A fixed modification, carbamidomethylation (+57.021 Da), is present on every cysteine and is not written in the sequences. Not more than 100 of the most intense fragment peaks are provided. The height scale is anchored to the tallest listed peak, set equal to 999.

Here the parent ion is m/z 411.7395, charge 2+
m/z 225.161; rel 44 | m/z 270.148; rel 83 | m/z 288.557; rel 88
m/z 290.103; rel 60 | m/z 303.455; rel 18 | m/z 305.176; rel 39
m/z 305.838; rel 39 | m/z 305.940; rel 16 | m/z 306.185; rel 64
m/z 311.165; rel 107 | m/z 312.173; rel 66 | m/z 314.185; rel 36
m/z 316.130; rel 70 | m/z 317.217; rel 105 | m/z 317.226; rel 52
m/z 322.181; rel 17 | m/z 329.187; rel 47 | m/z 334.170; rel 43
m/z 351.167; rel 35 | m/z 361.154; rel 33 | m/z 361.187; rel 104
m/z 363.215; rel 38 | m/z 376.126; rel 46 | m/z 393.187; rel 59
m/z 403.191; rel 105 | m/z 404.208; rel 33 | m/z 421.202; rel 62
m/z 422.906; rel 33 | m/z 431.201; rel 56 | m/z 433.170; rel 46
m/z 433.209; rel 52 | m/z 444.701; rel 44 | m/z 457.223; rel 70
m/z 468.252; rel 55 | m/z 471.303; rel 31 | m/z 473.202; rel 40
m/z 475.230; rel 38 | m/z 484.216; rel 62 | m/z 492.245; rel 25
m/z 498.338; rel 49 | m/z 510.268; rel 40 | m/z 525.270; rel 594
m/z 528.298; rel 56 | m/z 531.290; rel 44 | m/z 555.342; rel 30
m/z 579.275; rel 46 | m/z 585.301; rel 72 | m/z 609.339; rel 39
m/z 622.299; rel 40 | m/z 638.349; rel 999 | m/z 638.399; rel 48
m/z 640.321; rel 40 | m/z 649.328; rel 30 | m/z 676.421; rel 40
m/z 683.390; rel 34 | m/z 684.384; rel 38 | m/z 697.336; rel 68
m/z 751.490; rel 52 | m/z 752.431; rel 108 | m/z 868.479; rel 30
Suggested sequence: AILGYSAK (confidence 98%)
Modifications: none
Elemental formula: C38H63N9O11
Neutral mass: 821.464 Da
Residues the ladder does not order: A1-I2, S6-K8
Fragment matches: y3 at 305.176, y4 at 468.252, y5 at 525.270, y6 at 638.349, y6-NH3^2 at 311.165

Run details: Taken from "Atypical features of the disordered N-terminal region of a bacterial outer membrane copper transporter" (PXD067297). Organism: Caulobacter vibrioides NA1000. The proteins were cleaved with trypsin. Instrument of acquisition: timsTOF Pro.